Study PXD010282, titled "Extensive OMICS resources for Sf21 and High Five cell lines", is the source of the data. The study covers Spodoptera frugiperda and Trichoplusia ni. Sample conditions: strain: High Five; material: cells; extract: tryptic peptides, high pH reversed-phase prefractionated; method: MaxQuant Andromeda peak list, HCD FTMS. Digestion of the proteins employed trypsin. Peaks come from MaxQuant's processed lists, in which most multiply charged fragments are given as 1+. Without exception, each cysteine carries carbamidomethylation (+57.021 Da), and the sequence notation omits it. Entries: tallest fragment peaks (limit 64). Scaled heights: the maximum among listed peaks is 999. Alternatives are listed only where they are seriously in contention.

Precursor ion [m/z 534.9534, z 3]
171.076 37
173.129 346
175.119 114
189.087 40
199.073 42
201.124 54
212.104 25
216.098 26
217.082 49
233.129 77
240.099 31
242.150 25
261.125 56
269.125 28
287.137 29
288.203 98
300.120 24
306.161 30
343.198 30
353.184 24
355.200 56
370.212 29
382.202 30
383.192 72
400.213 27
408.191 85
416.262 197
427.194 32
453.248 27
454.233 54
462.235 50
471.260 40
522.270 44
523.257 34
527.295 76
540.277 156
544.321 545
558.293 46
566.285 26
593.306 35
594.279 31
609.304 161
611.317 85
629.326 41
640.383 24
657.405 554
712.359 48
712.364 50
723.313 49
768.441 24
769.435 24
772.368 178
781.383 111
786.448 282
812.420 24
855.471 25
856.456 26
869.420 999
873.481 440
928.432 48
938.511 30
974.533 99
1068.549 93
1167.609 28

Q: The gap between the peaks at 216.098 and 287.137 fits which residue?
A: For a gap of 71.039, the match is alanine (A), with residue mass 71.037.

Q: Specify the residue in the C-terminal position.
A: Residue: arginine (R).

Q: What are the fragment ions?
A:
ion	m/z
internal-TS-H2O	171.076
y1	175.119
internal-TS	189.087
b2-NH3	199.073
b2	216.098
internal-SE	217.082
internal-LQ	242.150
b3-H2O	269.125
b3	287.137
y2	288.203
internal-SALA	343.198
internal-LQQ	370.212
b4-NH3	383.192
y3	416.262
b5-H2O	453.248
b5-NH3	454.233
b5	471.260
y4-NH3	527.295
b6-H2O	540.277
y4	544.321
b6	558.293
b7-H2O	611.317
b7	629.326
y5-NH3	640.383
y5	657.405
b8-H2O	712.364
y6-H2O	768.441
y6	786.448
y7-H2O	855.471
y7-NH3	856.456
y7	873.481
b10-H2O	928.432
y8	974.533

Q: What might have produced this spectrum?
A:
- QSALASATSELQQLR: almost certain

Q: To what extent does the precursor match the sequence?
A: That is an error of +0.7 ppm, since the calculated m/z is 534.9530.